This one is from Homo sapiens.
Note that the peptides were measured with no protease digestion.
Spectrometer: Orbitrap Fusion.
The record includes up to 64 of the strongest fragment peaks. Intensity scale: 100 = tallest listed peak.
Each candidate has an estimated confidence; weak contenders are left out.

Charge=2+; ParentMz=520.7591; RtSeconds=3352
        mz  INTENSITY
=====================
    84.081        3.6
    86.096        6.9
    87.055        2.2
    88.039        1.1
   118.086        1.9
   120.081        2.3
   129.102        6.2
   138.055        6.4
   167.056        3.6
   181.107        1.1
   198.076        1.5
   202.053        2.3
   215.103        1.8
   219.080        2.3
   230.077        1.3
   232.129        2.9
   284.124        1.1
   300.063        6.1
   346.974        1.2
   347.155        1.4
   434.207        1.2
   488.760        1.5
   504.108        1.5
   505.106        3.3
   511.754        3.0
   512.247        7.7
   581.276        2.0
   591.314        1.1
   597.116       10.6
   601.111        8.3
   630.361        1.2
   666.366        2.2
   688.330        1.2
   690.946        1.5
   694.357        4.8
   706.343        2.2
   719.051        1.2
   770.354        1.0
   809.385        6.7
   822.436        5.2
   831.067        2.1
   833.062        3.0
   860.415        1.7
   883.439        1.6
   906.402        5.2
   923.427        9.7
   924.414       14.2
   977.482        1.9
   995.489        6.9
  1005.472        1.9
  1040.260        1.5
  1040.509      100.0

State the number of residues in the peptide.
9 residues long.

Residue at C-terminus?
Valine, V.

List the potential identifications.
{"AM(ox)KSFLDNV": "confident, 99%"}

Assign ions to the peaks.
84.081 = imm K-NH3; 86.096 = imm L/I; 87.055 = imm N; 88.039 = imm D; 118.086 = y_1; 120.081 = imm F; 215.103 = y_2-NH3; 219.080 = b_2; 232.129 = y_2; 347.155 = y_3; 434.207 = b_4; 488.760 = precursor-CH4SO 2+; 511.754 = precursor-H2O 2+; 512.247 = precursor-NH3 2+; 581.276 = b_5; 630.361 = b_6-CH4SO; 666.366 = a_6; 694.357 = b_6; 809.385 = b_7; 822.436 = y_7; 906.402 = b_8-NH3; 923.427 = b_8; 1040.509 = precursor

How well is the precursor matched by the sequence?
The calculated value is m/z 520.7577, and the resulting error is +2.7 ppm.

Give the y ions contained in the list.
y1, y2, y3 and y7.

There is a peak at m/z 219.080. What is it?
The signal at m/z 219.080 is annotated b_2: the first 2 residues (AM), charge 1+.

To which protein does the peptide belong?
Trinucleotide repeat-containing gene 6A protein (TNRC6A, Q8NDV7), residues 1482 to 1490.